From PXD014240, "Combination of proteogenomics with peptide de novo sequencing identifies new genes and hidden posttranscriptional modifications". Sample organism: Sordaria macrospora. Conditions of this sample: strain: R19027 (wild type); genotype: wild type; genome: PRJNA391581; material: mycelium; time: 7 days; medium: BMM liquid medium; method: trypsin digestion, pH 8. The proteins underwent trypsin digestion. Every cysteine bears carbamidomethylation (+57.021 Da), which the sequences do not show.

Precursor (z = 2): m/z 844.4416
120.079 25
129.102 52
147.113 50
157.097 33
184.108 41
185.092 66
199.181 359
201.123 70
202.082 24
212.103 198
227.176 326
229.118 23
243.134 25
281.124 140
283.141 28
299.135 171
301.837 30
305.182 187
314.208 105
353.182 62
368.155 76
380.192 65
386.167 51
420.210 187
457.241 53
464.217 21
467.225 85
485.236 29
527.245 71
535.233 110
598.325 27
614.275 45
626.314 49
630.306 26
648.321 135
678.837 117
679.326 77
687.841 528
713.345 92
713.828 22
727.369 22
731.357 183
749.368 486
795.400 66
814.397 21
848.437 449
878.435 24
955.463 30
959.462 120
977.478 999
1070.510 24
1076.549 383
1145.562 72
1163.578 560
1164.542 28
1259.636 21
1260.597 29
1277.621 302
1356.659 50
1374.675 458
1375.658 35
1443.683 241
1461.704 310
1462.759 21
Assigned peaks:
129.102 → y1-H2O
147.113 → y1
157.097 → internal SP-CO
184.108 → internal PN-CO
185.092 → internal SP
199.181 → a2
201.123 → internal LS
202.082 → internal NS
212.103 → internal PN
227.176 → b2
229.118 → internal VE
281.124 → internal SPN-H2O
299.135 → internal SPN
305.182 → y3
314.208 → b3
386.167 → internal SPNS
420.210 → y4
527.245 → internal PNSVE
535.233 → y5
626.314 → internal PNSVEV
630.306 → y6-H2O
648.321 → y6
678.837 → y13-H2O²⁺
679.326 → y13-NH3²⁺
687.841 → y13²⁺
731.357 → y14²⁺
749.368 → y7
848.437 → y8
959.462 → y9-H2O
977.478 → y9
1076.549 → y10
1145.562 → y11-H2O
1163.578 → y11
1260.597 → y12-NH3
1277.621 → y12
1356.659 → y13-H2O
1374.675 → y13
1461.704 → y14
ID: LLSPNSVEVTLDDGTK
Probability correct: 0.99
Also possible: n/a
Formula: C72H122N18O28
Bonds covered: 13 of 15
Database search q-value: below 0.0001